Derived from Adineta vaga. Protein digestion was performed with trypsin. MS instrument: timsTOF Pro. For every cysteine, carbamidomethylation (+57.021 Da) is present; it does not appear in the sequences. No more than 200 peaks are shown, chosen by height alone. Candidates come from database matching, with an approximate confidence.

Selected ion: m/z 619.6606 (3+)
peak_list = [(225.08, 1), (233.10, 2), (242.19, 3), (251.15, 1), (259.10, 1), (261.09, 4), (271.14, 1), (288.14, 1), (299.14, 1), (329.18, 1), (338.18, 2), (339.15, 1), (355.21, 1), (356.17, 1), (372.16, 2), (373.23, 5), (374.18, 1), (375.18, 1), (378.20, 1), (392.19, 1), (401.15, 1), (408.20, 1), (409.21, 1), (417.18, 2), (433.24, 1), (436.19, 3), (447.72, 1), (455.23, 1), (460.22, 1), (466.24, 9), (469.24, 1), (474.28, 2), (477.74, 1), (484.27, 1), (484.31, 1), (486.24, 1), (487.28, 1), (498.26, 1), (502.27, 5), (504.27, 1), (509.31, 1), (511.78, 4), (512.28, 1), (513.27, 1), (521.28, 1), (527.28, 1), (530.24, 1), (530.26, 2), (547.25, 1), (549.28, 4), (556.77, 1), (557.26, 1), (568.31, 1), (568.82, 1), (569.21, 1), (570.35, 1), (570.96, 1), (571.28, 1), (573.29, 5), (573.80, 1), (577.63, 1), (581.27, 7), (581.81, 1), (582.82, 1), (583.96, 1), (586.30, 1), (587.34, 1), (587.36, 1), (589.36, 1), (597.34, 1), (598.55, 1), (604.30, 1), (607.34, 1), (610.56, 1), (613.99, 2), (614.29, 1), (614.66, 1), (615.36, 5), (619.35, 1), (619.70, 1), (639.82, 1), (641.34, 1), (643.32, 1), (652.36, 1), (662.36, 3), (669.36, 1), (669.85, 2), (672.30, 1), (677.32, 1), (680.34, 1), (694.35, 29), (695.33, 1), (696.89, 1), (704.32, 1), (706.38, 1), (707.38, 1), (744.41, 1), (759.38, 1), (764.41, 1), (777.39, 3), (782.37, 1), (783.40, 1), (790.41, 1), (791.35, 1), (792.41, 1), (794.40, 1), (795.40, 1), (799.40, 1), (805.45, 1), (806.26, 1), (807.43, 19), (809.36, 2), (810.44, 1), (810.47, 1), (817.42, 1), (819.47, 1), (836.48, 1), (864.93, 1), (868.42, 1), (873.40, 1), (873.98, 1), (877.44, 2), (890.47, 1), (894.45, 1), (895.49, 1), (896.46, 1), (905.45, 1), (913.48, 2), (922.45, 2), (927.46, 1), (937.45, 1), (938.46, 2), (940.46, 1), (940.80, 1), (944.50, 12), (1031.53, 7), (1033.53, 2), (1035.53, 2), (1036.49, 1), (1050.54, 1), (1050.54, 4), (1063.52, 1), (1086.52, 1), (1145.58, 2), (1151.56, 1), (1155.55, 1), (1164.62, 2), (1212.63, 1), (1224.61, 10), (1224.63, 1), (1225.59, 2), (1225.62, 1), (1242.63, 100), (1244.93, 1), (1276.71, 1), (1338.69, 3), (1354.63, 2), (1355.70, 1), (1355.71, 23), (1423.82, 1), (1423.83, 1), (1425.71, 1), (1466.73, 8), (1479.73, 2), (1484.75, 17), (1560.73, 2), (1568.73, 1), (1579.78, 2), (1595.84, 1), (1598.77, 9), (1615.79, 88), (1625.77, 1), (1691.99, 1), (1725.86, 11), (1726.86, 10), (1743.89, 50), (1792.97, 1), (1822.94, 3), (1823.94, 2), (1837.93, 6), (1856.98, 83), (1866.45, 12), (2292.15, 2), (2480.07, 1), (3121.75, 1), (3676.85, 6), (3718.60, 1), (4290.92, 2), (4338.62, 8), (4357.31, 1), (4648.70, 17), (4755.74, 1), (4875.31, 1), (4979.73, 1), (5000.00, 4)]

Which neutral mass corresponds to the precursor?
1855.960 Da = 3 × (m/z − 1.00728).

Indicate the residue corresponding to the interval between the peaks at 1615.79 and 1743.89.
The spacing comes out at 128.10. That corresponds to lysine (K), residue mass 128.09.

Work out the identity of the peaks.
m/z 338.18: y2
m/z 466.24: y3
m/z 581.27: y4
m/z 694.35: y5
m/z 807.43: y6
m/z 944.50: y7
m/z 1031.53: y8
m/z 1145.58: y9
m/z 573.29: y9++
m/z 1242.63: y10
m/z 1355.71: y11
m/z 1484.75: y12
m/z 1615.79: y13
m/z 1743.89: y14
m/z 242.19: b2
m/z 373.23: b3
m/z 502.27: b4
m/z 615.36: b5
m/z 913.48: b8
m/z 1050.54: b9
m/z 1276.71: b11
m/z 677.32: y5-NH3
m/z 790.41: y6-NH3
m/z 927.46: y7-NH3
m/z 1224.61: y10-H2O
m/z 1225.59: y10-NH3
m/z 1338.69: y11-NH3
m/z 669.36: y11-H2O++
m/z 669.85: y11-NH3++
m/z 1466.73: y12-H2O
m/z 1598.77: y13-NH3
m/z 799.40: y13-H2O++
m/z 355.21: b3-H2O
m/z 484.27: b4-H2O
m/z 597.34: b5-H2O
m/z 896.46: b8-NH3
m/z 573.80: b10-NH3++
m/z 587.36: a5
m/z 613.99: prec-NH3+++
m/z 1856.98: prec
m/z 233.10: ME-CO internal
m/z 251.15: HI internal
m/z 261.09: ME internal
m/z 356.17: MEI-H2O internal
m/z 374.18: MEI internal
m/z 436.19: PNSH internal
m/z 549.28: PNSHI internal
m/z 662.36: PNSHIL internal
m/z 375.18: MEI internal isotope
m/z 1225.62: y10-H2O isotope

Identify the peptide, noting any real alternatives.
LKMEIPNSHILDQYR
ID confidence: 0.99

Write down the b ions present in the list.
b2, b3, b4, b5, b8, b9 and b11.

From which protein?
Cystathionine beta-synthase (BJG266_LOCUS4466, A0A813RP61, Adineta steineri), residues 175 to 189 (not unique: other genes encoding it, 5).

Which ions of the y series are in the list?
y2, y3, y4, y5, y6, y7, y8, y9, y10, y11, y12, y13 and y14.